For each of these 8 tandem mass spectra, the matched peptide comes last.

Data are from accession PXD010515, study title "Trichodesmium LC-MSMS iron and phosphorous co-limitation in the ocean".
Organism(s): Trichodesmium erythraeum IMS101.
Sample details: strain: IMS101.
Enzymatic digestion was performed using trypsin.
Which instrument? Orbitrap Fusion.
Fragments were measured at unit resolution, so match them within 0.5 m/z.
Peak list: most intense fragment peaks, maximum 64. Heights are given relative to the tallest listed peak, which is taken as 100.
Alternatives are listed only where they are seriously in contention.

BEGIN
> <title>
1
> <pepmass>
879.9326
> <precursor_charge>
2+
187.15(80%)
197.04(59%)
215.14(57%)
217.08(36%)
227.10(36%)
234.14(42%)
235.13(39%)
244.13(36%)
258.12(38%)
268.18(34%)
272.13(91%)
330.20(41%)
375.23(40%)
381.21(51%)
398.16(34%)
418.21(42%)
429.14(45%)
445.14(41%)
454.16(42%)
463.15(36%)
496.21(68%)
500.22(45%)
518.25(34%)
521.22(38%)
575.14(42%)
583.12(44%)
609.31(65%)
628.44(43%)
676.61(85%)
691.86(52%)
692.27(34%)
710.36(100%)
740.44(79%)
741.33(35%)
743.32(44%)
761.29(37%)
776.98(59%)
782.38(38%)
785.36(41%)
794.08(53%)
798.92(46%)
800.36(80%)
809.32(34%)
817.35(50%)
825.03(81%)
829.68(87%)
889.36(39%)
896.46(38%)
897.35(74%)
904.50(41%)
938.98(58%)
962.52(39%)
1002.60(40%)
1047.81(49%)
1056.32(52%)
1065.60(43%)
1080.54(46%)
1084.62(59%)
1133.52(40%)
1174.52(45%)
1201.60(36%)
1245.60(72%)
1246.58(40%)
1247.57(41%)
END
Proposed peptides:
  TLGAENNYSVTLDFSK | 99%
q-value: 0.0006
Peak labels: a2 at 187.15; b2 at 215.14; y2 at 234.14; a3 at 244.13; b3 at 272.13; y3 at 381.21; y4 at 496.21; y5 at 609.31; y6 at 710.36; y7 at 809.32; y8 at 896.46

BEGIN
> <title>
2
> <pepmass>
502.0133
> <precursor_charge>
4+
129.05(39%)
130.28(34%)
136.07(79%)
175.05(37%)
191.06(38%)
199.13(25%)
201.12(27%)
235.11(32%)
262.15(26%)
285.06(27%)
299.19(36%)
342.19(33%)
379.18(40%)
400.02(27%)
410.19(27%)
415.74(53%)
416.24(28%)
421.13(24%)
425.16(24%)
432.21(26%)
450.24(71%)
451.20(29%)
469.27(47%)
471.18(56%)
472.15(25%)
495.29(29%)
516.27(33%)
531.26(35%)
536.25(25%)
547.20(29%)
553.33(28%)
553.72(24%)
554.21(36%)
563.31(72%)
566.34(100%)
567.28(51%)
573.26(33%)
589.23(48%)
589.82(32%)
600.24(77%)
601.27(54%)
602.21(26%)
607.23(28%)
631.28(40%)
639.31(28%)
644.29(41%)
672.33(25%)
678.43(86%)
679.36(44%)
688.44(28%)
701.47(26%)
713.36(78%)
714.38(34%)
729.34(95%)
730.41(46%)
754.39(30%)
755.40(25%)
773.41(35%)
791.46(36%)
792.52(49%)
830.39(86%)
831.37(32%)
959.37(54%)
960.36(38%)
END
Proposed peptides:
  KGLPVAYVAFEGEQHGFR | 99%
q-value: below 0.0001
Peak labels: Y immonium at 136.07; y1 at 175.05; b4++ at 199.13; b3 at 299.19; y3 at 379.18; b9++ at 450.24; b5 at 495.29; y4 at 516.27; y9++ at 554.21; b6 at 566.34; y10++ at 589.23; y5 at 644.29; b13-H2O++ at 672.33; b7 at 729.34; b7 13C at 730.41; y6 at 773.41; y7 at 830.39; y7 13C at 831.37; y8 at 959.37; y8 13C at 960.36

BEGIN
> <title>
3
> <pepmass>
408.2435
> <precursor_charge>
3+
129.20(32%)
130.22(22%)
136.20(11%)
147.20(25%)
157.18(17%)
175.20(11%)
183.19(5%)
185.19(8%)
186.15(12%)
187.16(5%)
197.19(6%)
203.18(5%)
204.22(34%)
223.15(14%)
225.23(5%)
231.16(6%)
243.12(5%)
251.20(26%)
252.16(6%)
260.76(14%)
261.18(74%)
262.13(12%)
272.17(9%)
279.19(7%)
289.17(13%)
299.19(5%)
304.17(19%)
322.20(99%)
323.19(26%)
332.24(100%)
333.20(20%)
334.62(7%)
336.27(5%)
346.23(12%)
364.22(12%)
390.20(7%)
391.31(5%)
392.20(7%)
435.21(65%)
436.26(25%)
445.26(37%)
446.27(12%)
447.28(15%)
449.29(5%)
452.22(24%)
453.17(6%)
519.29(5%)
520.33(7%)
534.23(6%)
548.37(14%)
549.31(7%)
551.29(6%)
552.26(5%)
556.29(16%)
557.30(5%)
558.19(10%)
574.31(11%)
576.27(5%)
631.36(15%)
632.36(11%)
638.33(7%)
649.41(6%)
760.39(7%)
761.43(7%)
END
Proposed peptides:
  AIHLITELAGGK | 99%
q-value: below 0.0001
Peak labels: y1-H2O at 129.20; y1 at 147.20; a2 at 157.18; b2 at 185.19; y2-H2O at 186.15; y2 at 204.22; y5++ at 223.15; y3-H2O at 243.12; y3 at 261.18; b3-H2O at 304.17; b3 at 322.20; y4 at 332.24; b4 at 435.21; b4 13C at 436.26; y5 at 445.26; b5 at 548.37; y6-H2O at 556.29; y6 at 574.31; y11++ at 576.27; b6-H2O at 631.36; b6 at 649.41

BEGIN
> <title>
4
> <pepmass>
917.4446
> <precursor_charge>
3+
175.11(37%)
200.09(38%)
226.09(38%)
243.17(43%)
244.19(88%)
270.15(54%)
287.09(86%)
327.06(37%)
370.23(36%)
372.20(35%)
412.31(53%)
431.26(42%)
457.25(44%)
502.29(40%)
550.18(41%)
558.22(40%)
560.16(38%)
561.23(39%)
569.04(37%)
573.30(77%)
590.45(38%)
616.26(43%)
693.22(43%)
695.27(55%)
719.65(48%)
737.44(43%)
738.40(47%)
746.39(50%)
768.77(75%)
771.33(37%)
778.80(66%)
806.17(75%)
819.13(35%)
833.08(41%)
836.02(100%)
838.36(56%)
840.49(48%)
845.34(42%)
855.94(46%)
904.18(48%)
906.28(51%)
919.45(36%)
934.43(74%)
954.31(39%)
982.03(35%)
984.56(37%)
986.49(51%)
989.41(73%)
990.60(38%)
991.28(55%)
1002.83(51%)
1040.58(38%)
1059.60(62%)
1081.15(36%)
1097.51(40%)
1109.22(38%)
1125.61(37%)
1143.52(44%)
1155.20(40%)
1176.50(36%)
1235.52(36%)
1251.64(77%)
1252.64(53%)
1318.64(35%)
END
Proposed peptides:
  DGNITGNVLGDESNIEGNITTHSPAPK | 90%
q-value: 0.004
Peak labels: y2 at 244.19; b3 at 287.09; y4 at 412.31; b6 at 558.22; y7 at 737.44; b8 at 771.33; y8 at 838.36; y18++ at 934.43; y21++ at 1097.51; y22++ at 1125.61; y12 at 1251.64; y12 13C at 1252.64; y26++ at 1318.64

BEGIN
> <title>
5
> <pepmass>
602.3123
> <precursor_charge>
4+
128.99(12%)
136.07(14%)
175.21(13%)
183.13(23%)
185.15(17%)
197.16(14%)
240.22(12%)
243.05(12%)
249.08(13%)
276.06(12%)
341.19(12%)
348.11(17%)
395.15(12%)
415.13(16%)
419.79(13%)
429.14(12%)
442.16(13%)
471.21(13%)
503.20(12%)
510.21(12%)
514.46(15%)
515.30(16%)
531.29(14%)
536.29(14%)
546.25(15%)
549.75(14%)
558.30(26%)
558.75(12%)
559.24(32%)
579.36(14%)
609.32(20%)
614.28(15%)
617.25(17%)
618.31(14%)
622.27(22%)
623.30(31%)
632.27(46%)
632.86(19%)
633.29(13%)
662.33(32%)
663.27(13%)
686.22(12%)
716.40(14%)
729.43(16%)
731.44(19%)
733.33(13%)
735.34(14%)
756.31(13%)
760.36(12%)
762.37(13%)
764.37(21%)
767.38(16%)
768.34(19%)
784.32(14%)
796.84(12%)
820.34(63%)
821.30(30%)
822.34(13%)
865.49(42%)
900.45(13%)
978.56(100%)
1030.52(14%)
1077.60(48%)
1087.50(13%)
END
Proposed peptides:
  EEKKEETLEFLPISTEDLQK | 90%
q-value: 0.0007
Peak labels: y4 at 503.20; b4 at 515.30; b9++ or b14+++ at 558.75; y5-H2O at 614.28; b10-H2O++ at 623.30; y5 at 632.27; y6 at 733.33; b6-NH3 at 756.31; y13++ at 767.38; y7 at 820.34; y7 13C at 821.30; y9 at 1030.52

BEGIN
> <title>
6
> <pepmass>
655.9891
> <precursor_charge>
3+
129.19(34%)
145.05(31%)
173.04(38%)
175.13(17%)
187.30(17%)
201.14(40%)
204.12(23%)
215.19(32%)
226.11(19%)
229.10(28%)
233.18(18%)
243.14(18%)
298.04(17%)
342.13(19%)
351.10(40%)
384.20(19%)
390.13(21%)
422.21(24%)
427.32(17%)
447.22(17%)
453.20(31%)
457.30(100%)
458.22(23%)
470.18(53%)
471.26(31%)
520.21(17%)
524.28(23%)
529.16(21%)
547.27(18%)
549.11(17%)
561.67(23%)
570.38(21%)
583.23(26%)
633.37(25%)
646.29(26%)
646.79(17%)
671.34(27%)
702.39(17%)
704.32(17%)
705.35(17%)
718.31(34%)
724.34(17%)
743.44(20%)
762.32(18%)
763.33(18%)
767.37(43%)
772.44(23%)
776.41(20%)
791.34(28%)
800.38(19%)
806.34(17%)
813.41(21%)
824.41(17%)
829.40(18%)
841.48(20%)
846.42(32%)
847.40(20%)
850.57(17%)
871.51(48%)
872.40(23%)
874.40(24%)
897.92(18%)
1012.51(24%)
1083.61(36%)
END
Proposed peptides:
  TAFLEITDNDKGNNNATK | 99%
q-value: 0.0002
Peak labels: y1-H2O at 129.19; a2 at 145.05; b2 at 173.04; y5-H2O or y10-H2O++ at 529.16; y5 at 547.27; y12++ at 646.29; y7 at 718.31; y14++ or b14++ at 767.37; b7 at 776.41; y8-NH3 at 829.40; y8 at 846.42; y8 13C at 847.40; y16++ at 897.92

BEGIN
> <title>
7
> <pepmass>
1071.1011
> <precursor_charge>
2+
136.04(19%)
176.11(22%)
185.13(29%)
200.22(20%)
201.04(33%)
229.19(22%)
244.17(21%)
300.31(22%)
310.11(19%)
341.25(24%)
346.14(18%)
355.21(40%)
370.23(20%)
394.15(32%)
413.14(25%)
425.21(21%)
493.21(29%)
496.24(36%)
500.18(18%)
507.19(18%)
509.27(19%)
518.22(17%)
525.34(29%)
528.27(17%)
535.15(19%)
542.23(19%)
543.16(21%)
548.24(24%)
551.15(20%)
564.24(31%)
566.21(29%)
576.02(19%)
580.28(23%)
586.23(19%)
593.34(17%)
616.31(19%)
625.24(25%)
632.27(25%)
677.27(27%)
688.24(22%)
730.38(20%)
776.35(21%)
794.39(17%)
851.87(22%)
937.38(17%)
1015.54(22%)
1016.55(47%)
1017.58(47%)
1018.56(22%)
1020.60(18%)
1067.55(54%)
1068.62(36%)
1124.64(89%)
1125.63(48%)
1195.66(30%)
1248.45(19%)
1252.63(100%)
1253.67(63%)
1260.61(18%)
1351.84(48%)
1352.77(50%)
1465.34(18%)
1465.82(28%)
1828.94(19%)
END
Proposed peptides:
  IDYDVAIVGAGPVGLATALGLR | 90%
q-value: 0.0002
Peak labels: Y immonium at 136.04; a2 at 201.04; b2 at 229.19; b4 at 507.19; y11-H2O++ at 525.34; b6 at 677.27; b10 at 1017.58; b10 13C at 1018.56; y11 at 1067.55; y11 13C at 1068.62; y12 at 1124.64; y12 13C at 1125.63; y13 at 1195.66; y14 at 1252.63; y14 13C at 1253.67; y15 at 1351.84; y15 13C at 1352.77

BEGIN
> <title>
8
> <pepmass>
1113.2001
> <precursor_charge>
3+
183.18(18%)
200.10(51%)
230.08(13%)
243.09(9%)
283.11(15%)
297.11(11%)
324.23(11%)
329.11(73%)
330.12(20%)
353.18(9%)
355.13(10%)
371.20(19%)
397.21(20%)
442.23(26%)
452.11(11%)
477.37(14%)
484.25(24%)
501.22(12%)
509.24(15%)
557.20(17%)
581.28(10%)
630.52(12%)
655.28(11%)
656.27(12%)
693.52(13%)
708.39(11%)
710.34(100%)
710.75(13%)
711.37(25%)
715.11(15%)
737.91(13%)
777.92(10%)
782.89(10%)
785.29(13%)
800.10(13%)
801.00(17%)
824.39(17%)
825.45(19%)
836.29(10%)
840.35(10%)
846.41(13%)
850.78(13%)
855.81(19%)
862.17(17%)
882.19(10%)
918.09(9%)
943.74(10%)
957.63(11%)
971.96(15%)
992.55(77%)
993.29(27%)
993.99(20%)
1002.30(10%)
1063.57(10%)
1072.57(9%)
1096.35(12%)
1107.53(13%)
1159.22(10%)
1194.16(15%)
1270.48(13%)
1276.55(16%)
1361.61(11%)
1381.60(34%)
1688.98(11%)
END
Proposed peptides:
  AQEIVDLSSNGYYM[+15.9949]LQQFQNPANPEIHSK | 90%
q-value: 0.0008
Peak labels: b2 at 200.10; b3 at 329.11; y3-H2O at 353.18; y3 at 371.20; b4 at 442.23; y4 at 484.25; b6 at 656.27; y6 at 710.34; b14-H2O++ at 785.29; y7 at 824.39; b15++ at 850.78; y9 at 992.55; y12 at 1381.60